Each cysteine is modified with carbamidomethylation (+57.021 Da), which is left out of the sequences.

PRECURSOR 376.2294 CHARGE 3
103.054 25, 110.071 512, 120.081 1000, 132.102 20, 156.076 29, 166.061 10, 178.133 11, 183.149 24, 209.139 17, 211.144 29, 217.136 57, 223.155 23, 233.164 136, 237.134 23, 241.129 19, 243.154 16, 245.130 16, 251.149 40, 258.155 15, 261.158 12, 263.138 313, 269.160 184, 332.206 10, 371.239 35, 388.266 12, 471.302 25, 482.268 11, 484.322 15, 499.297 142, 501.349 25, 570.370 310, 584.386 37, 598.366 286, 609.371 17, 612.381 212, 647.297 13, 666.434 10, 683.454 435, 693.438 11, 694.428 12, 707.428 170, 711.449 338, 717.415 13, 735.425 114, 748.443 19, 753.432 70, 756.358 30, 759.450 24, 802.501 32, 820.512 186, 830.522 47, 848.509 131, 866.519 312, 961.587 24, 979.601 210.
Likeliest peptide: FLTRLQVHL, firm
Monoisotopic mass: 1125.6659 Da; Mass error: +0.4 ppm; Share of listed intensity explained: 49%; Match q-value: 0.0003; Protein match: Dual E2 ubiquitin-conjugating enzyme/E3 ubiquitin-protein ligase BIRC6 (BIRC6, Q9NR09); Protein positions: 2792-2800; Precursor neutral mass: 1125.666 Da
Identified fragments: 132.102 = y1 +L, 269.160 = y2 +H, 609.371 = y5 +LQV, 866.519 = y7 +TR, 979.601 = y8 +L, 261.158 = b2 +FL, 759.450 = b6, 251.149 = y2-H2O, 748.443 = y6-NH3, 848.509 = y7-H2O, 961.587 = y8-H2O, 233.164 = a2, 209.139 = VH-CO internal, 237.134 = VH internal, 258.155 = TR internal, 371.239 = LTR internal, 484.322 = LTRL internal, 499.297 = TRLQ internal, 110.071 = Imm-H, 120.081 = Imm-F

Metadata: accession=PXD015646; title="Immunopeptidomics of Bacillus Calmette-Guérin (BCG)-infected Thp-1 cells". Sample details: organism: Homo sapiens infected with Mycobacterium bovis BCG; strain: THP-1; material: macrophage-like cells (PMA-differentiated); treatment: infection with BCG-GFP; extract: HLA class I-bound peptides (W6/32 immunoprecipitation); fraction: pooled odd HPLC fractions. No protease digestion was performed before the peptides were measured. The instrument was Orbitrap Fusion Lumos.